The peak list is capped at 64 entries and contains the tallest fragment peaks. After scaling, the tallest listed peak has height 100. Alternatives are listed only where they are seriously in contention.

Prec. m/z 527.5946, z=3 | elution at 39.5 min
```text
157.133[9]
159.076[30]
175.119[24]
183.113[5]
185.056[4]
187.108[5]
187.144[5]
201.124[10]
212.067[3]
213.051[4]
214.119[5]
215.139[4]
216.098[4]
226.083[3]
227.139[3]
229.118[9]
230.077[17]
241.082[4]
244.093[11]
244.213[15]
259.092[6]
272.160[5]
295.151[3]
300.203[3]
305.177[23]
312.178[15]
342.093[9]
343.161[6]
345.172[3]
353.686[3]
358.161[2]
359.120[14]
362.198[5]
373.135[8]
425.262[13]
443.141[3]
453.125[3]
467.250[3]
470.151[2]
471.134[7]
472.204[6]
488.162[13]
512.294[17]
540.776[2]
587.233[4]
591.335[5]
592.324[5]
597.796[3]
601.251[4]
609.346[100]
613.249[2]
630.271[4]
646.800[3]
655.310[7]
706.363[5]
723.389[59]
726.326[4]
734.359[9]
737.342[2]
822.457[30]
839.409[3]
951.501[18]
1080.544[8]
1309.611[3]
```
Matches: {"SAIDNEEVNPSLHR": "very high"}
Mods: none | Chemical formula: C65H105N21O25 | Intensity explained: 83% | Protein: Antigen (EHI_004370, C4LYQ0) | Residues: 9-22 | Taxon: Entamoeba histolytica | Residues the ladder does not order: S1-A2
Ion assignments: 609.346: y5+, 723.389: y6+, 822.457: y7+, 159.076: b2+, 175.119: y1+, 305.177: y5++, 951.501: y8+, 512.294: y4+, 230.077: internal-DN, 312.178: y2+, 359.120: internal-DNE, 488.162: internal-DNEE, 425.262: y3+, 244.093: internal-NE, 201.124: internal-SL, 229.118: internal-ID, 373.135: internal-NEE, 1080.544: y9+, 655.310: y11++, 472.204: internal-IDNE, 259.092: internal-EE, 343.161: internal-IDN, 592.324: y5-NH3+, 591.335: y5-H2O+, 183.113: internal-SL-H2O, 706.363: y6-NH3+, 362.198: y6++, 214.119: internal-VN, 272.160: b3+, 216.098: internal-NE-CO, 241.082: internal-EE-H2O, 630.271: b6+, 1309.611: y11+, 467.250: y8-H2O++, 597.796: y10++, 226.083: internal-NE-H2O, 646.800: y11-NH3++, 353.686: y6-NH3++, 295.151: y2-NH3+, 540.776: y9++, 613.249: b6-NH3+, 358.161: internal-EEV

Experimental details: Origin (species): Entamoeba histolytica HM-1:IMSS. Sample conditions: strain: HM-1:IMSS; material: trophozoites; genotype: HA-EhRacM overexpression; treatment: DSP crosslinking; medium: BIS medium; extract: anti-HA co-immunoprecipitation eluate. Peptides were produced with trypsin as the protease. The measurements were made on Orbitrap Fusion Lumos.